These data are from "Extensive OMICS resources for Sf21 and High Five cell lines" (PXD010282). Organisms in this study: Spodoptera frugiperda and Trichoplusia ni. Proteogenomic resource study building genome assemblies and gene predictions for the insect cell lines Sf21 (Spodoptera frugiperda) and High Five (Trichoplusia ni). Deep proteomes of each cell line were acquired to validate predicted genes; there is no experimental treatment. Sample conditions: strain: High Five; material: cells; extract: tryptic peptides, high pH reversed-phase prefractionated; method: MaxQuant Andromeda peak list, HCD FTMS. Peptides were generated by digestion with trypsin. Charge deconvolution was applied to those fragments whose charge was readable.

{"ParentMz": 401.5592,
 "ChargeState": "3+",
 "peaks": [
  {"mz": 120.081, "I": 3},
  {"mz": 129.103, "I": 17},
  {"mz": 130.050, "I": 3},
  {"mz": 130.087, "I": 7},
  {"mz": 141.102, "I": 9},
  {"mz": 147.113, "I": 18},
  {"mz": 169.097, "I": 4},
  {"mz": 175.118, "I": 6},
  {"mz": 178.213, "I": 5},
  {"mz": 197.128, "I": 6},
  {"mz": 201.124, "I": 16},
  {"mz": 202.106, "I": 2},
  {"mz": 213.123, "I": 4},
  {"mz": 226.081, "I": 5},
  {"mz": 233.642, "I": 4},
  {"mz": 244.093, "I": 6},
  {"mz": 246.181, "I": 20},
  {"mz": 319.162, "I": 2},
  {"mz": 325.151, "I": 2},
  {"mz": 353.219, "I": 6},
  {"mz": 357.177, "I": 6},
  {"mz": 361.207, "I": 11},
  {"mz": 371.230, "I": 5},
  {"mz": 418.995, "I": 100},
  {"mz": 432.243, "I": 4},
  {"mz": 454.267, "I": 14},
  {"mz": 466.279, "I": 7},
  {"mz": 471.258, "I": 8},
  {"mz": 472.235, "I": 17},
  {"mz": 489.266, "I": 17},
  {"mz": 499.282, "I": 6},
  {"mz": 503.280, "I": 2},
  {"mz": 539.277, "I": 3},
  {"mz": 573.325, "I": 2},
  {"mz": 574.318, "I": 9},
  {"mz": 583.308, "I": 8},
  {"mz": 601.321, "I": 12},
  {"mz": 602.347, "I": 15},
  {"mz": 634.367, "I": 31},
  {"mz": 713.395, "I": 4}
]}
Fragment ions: y1-H2O 129.10, y1-NH3 130.09, y1 147.11, y2 246.18, b3-H2O 353.22, internal-LQD 357.18, y3 361.21, b3 371.23, b4-H2O 454.27, y4-H2O 471.26, y4-NH3 472.24, y4 489.27, a5 573.33, b5-H2O 583.31, b5 601.32, y5 602.35
What it could be:
* KLETELQDVK	0.99
Elemental formula: C52H91N13O19; Precursor mass error: +0.3 ppm; Share of listed intensity explained: 43%; Bond coverage: 6 of 9; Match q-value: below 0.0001